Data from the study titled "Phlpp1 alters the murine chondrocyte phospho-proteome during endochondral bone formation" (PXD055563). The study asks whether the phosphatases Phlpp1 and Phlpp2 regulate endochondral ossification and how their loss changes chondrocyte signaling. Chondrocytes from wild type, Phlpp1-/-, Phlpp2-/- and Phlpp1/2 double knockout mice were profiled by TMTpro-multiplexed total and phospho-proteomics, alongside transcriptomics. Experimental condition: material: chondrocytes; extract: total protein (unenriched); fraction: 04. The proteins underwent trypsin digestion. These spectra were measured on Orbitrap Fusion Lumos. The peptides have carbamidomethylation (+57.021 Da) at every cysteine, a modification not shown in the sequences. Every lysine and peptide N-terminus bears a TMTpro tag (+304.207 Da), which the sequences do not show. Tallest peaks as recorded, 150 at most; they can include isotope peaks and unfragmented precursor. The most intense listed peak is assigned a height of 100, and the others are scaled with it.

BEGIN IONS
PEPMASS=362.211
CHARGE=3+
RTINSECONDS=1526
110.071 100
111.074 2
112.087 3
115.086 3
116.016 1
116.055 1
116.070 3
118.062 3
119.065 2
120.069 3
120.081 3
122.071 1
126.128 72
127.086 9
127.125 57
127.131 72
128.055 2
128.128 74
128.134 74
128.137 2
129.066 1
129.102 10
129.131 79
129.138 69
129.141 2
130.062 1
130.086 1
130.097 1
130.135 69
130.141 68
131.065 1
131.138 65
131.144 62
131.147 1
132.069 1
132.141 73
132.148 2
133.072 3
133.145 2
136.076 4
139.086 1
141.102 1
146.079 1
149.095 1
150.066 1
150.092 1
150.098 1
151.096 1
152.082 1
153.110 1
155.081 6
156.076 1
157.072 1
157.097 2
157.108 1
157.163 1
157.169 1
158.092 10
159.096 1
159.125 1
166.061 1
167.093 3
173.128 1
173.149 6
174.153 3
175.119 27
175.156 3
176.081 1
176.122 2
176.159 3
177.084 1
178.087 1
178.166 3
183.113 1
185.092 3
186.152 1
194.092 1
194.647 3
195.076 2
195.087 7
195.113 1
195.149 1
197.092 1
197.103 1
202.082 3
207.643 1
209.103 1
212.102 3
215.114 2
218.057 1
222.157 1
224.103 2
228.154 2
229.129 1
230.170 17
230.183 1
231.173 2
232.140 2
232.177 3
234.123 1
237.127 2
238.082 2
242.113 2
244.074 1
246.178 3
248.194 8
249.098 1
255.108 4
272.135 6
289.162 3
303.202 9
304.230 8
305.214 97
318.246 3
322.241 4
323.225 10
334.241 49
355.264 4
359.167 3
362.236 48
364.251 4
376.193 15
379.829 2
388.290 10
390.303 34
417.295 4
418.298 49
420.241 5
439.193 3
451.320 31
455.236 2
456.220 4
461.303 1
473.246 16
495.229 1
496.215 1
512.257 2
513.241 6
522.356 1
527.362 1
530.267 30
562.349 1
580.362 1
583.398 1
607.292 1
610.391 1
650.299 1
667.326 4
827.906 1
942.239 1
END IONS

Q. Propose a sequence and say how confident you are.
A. LHGPSNR
Conf.: firm

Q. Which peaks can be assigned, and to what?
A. H immonium = 110.071 | H immonium M+1 = 111.074 | R-NH3 immonium = 112.087 | reporter ion = 126.128 | int. GP-CO = 127.086 | reporter ion = 127.125 | reporter ion = 127.131 | reporter ion = 128.128 | reporter ion = 128.134 | reporter ion = 128.137 | reporter ion = 129.131 | reporter ion = 129.138 | reporter ion = 129.141 | reporter ion = 130.135 | reporter ion = 130.141 | reporter ion = 131.138 | reporter ion = 131.144 | reporter ion = 131.147 | reporter ion = 132.141 | reporter ion = 132.148 | reporter ion = 133.145 | int. GP = 155.081 | int. PS-CO = 157.097 | y1-H2O+ = 157.108 | y1-NH3+ = 158.092 | y1-NH3+ M+1 = 159.096 | int. HG-CO = 167.093 | y1+ = 175.119 | y1+ M+1 = 176.122 | int. PS = 185.092 | int. HG = 195.087 | int. SN = 202.082 | int. GPS-H2O = 224.103 | y4++ = 237.127 | int. GPS = 242.113 | y2-NH3+ = 272.135 | y2+ = 289.162 | whole tag = 305.214 | y3-NH3+ = 359.167 | y3+ = 376.193 | a1+ = 390.303 | b1+ = 418.298 | y4-H2O+ = 455.236 | y4-NH3+ = 456.220 | y4+ = 473.246 | y5-H2O+ = 512.257 | y5-NH3+ = 513.241 | a2+ = 527.362 | y5+ = 530.267 | y6-NH3+ = 650.299 | y6+ = 667.326

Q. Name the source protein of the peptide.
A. Isoform 2 of GTPase-activating protein and VPS9 domain-containing protein 1 (Gapvd1, Q6PAR5-2), residues 555 to 561 (not unique: other genes encoding it, 2).

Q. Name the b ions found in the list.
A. b1.